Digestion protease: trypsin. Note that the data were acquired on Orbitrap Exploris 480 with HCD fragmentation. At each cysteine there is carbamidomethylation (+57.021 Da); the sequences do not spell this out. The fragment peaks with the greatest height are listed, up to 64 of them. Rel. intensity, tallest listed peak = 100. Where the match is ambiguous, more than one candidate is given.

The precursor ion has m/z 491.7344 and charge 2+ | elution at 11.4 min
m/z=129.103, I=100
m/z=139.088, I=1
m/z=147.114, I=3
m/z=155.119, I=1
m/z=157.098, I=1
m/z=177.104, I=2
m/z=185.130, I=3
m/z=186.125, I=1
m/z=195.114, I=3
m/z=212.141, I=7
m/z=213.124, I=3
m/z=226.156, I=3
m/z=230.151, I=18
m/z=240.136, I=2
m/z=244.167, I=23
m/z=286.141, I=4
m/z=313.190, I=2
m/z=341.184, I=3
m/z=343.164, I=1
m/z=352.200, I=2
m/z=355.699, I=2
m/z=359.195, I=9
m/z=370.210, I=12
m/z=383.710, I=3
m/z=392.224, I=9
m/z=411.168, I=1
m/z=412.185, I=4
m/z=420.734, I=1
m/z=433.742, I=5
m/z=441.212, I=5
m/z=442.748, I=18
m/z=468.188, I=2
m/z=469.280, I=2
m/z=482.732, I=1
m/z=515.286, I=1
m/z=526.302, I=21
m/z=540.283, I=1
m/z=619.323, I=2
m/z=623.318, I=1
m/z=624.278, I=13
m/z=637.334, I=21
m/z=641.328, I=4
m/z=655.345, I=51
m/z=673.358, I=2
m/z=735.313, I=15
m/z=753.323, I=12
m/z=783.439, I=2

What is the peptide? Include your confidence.
TKEGVGS(ph)PK - confident, 99%

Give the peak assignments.
129.103 = y1-H2O; 147.114 = y1; 157.098 = internal-GV; 212.141 = b2-H2O; 213.124 = b2-NH3; 226.156 = y2-H2O; 230.151 = b2; 244.167 = y2; 286.141 = internal-EGV; 313.190 = y3-H3PO4; 341.184 = b3-H2O; 343.164 = internal-EGVG; 359.195 = b3; 370.210 = y4-H3PO4; 392.224 = y8-H3PO4 2+; 411.168 = y3; 441.212 = y8 2+; 442.748 = precursor-H3PO4 2+; 468.188 = y4; 469.280 = y5-H3PO4; 482.732 = precursor-H2O 2+; 515.286 = b5; 526.302 = y6-H3PO4; 624.278 = y6; 641.328 = b7-H3PO4; 655.345 = y7-H3PO4; 735.313 = y7-H2O; 753.323 = y7; 783.439 = y8-H3PO4